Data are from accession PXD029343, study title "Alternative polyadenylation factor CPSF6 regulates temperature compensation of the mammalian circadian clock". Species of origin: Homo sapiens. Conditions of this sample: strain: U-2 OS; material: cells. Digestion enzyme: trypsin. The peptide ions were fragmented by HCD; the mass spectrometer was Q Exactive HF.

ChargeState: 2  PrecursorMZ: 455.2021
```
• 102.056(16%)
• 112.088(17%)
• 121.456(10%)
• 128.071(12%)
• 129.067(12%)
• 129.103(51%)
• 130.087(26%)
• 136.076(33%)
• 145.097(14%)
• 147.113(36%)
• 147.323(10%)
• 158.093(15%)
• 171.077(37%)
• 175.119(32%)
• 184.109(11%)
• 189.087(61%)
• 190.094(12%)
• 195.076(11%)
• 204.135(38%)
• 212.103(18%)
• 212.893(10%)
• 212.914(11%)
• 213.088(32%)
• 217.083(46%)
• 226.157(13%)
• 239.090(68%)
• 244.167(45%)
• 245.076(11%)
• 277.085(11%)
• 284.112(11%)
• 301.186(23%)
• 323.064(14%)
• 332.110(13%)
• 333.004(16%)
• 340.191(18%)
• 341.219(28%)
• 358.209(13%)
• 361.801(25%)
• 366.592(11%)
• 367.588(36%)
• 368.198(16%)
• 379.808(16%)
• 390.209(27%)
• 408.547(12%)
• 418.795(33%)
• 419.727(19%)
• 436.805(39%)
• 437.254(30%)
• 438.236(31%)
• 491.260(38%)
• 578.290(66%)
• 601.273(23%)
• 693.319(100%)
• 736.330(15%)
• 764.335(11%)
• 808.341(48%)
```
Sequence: TDDSTSGAR
Confidence: high
Other candidates: none close
Mods: none
Chemical formula: C33H56N12O18
Cleavages seen: 6 of 8
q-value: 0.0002
Residues the ladder does not order: S6-A8
What each peak is: 175.119: y1; 390.209: y4; 491.260: y5; 578.290: y6; 693.319: y7; 808.341: y8; 217.083: b2; 332.110: b3; 158.093: y1-NH3; 189.087: a2; 112.088: Imm-R-NH3